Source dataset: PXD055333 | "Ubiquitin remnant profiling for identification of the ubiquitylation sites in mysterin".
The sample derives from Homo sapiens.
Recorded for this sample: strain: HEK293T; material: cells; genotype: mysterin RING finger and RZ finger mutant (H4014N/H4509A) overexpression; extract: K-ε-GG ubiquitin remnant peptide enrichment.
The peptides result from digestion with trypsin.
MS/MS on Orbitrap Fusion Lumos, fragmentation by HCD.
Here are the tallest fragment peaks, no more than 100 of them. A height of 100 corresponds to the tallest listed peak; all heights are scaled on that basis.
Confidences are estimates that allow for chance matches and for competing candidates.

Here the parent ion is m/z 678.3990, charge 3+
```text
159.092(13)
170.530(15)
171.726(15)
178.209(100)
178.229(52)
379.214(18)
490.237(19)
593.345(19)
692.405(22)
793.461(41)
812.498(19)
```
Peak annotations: y3 (379.214); y5 (593.345); y6 (692.405); y7 (793.461)
Leading candidate: LFSLKPTSGPVLTVTLFGR (tentative)